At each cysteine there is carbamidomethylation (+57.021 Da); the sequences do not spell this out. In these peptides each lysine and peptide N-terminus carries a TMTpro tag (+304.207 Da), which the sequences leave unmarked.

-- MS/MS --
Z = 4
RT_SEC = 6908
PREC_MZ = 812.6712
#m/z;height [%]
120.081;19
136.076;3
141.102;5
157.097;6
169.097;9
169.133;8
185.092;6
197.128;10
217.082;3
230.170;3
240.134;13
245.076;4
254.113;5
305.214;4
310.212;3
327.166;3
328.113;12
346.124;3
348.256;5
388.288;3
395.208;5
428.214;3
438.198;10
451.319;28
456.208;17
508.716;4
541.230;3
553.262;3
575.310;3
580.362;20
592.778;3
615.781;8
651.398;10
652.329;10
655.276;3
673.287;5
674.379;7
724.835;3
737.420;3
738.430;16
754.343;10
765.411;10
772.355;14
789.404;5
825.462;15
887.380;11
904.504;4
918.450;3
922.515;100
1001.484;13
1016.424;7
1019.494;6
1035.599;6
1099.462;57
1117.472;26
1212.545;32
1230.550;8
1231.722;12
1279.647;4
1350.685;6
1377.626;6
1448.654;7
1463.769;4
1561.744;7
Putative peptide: GS(ph)GSVDETLFALPAASEPVIPSSAEK 0.95
Mods: phosphorylation on S2
Elemental formula: C128[13C]14H230N29[15N]4O50P
Precursor error: -0.0 ppm
Intensity explained: 86%
From protein: Reticulon-4 (Rtn4, Q9JK11)
Residues: 168-193
Protein's organism: Rattus norvegicus
Residues the ladder does not order: G1-S4, P13-E17, P18-V19
Peak labels: 451.319: y1; 580.362: y2; 651.398: y3; 738.430: y4; 825.462: y5; 922.515: y6; 1035.599: y7; 1231.722: y9; 673.287: b4; 772.355: b5; 887.380: b6; 1016.424: b7; 1117.472: b8; 1230.550: b9; 1377.626: b10; 1448.654: b11; 1561.744: b12; 904.504: y6-H2O; 575.310: b4-H3PO4; 655.276: b4-H2O; 674.379: b5-H3PO4; 754.343: b5-H2O; 789.404: b6-H3PO4; 918.450: b7-H3PO4; 1019.494: b8-H3PO4; 1099.462: b8-H2O; 1212.545: b9-H2O; 1279.647: b10-H3PO4; 1350.685: b11-H3PO4; 1463.769: b12-H3PO4; 141.102: int PA-CO; 157.097: int PS-CO; 169.097: int PA; 169.133: int PV-CO; 185.092: int PS; 197.128: int PV; 217.082: int SE; 240.134: int PAA; 245.076: int DE; 310.212: int PVI; 327.166: int PAAS; 328.113: int DET-H2O; 346.124: int DET; 456.208: int PAASE; 553.262: int PAASEP; 120.081: immonium F; 305.214: cleaved tag

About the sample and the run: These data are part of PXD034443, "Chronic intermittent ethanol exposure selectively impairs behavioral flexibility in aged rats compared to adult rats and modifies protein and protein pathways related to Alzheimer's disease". The specimen is from Rattus norvegicus. Sample details: material: hippocampus; time: aged (70 weeks old at start); extract: phosphopeptide enrichment; tmt mix: ethanol gavage and water gavage rats; fraction: 11. The digestion used trypsin. Spectrometer: Q Exactive HF.